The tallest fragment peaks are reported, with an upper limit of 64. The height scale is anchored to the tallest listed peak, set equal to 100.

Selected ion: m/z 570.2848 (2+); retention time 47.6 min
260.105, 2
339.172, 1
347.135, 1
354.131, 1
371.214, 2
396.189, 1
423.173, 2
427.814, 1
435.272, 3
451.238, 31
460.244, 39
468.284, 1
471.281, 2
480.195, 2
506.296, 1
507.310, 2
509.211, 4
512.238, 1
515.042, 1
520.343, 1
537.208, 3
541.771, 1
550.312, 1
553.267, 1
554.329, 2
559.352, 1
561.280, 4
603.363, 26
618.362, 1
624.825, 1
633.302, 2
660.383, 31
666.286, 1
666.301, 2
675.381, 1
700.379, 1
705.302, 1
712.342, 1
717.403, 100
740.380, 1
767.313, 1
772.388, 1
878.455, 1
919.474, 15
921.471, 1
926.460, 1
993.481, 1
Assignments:
| m/z | ion |
|---|---|
| 435.272 | y(3) +FLR |
| 603.363 | y(5) +PA |
| 660.383 | y(6) +G |
| 717.403 | y(7) +G |
| 919.474 | y(8) +W(ox) |
| 460.244 | y(8)²⁺ |
| 541.771 | y(9)²⁺ +Y |
| 423.173 | b(3) +GYW(ox) |
| 480.195 | b(4) +G |
| 537.208 | b(5) +G |
| 705.302 | b(7) +PA |
| 700.379 | y(7)-NH3 |
| 509.211 | a(5) |
| 561.280 | precursor-H2O²⁺ |
| 260.105 | int(W(ox)G) |
First choice: GYW(ox)GGPAFLR
Probability correct: 0.90
Formula: C55H74N14O13
Precursor error: -0.8 ppm
Explained intensity: 77%
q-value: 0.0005
Precursor neutral mass: 1138.555 Da

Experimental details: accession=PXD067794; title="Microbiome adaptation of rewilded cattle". Material from Bos taurus was analysed. Conditions of this sample: material: feces; setting: rewilded free-ranging herd, forest and coastal foraging; extract: microbial cell protein, in-gel tryptic digest. enzyme=trypsin. The peptides were measured on timsTOF Pro.